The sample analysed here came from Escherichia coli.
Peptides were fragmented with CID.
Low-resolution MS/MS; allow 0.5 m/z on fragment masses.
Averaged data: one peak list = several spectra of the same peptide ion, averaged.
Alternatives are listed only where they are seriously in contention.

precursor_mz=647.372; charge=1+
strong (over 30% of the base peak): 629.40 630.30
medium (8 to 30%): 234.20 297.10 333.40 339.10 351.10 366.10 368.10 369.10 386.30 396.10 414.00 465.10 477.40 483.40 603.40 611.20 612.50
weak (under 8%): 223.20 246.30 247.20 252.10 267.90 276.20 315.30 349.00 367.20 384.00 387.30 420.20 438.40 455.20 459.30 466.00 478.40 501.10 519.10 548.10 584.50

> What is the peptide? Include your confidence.
VAGSVSK (99%)

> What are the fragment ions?
y2: 234.20
b4-H2O: 297.10
y3: 333.40
a5: 386.30
y5: 477.40
y5 isotope: 478.40
b6-H2O: 483.40
precursor-H2O: 629.40

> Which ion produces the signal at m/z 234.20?
m/z 234.20 is due to y2, that is, the last 2 residues (SK), charge 1+.

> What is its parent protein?
DNA ligase (ligA, P15042), residues 628 to 634.

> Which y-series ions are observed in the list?
y2, y3 and y5.